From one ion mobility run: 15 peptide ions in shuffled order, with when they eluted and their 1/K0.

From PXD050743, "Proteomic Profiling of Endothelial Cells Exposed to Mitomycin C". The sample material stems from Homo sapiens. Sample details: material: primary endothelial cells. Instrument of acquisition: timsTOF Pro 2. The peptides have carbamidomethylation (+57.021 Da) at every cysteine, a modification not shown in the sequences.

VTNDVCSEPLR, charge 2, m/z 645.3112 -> 1/K0 0.953, RT 14.1 min
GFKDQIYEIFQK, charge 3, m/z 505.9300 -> 1/K0 0.784, RT 44.9 min
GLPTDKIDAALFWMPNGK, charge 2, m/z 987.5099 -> 1/K0 1.184, RT 55.5 min
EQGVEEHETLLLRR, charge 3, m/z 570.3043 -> 1/K0 0.863, RT 18.9 min
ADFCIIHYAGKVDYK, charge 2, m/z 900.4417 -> 1/K0 1.200, RT 32.5 min
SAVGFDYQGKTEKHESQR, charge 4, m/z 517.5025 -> 1/K0 0.856, RT 9.8 min
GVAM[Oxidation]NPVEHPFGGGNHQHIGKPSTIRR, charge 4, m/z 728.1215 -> 1/K0 0.957, RT 16.4 min
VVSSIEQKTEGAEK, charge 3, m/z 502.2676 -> 1/K0 0.820, RT 9.4 min
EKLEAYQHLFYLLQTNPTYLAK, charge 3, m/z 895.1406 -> 1/K0 1.029, RT 56.4 min
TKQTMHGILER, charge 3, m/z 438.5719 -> 1/K0 0.788, RT 11.0 min
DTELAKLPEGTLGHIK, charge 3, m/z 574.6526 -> 1/K0 0.897, RT 32.2 min
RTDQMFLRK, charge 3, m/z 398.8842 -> 1/K0 0.722, RT 11.1 min
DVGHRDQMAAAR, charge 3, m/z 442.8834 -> 1/K0 0.814, RT 6.5 min
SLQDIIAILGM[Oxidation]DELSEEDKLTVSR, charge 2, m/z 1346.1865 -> 1/K0 1.470, RT 61.5 min
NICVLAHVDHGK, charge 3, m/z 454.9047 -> 1/K0 0.739, RT 16.1 min